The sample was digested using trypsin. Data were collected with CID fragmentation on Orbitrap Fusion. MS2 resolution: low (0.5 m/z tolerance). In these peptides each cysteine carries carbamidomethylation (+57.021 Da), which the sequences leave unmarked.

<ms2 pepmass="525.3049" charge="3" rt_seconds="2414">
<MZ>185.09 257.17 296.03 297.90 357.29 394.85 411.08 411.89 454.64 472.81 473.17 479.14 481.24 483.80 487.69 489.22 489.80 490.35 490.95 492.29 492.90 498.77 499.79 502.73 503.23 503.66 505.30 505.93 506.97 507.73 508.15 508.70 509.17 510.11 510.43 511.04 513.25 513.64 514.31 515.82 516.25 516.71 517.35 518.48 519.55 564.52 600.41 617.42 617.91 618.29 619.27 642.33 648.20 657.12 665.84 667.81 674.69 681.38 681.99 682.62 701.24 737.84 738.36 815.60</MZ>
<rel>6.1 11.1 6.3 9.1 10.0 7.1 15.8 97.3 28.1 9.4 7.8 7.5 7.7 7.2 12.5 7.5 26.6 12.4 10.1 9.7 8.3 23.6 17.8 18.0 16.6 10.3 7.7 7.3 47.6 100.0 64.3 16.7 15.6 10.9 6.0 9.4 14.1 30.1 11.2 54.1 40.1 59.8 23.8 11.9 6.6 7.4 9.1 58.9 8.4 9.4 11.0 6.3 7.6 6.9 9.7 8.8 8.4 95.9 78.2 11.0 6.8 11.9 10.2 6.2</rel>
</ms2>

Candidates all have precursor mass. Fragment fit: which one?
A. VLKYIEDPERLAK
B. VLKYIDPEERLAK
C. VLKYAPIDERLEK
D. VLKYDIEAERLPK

Select D (VLKYDIEAERLPK).

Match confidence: 0.99
Interpreted peaks:
m/z 185.09: a2
m/z 357.29: y3 or y6^2
m/z 411.89: y10^3
m/z 513.64: y4
m/z 617.42: y10^2
m/z 619.27: b5
m/z 642.33: y5
m/z 665.84: b11^2
m/z 681.38: y11^2
m/z 737.84: y12^2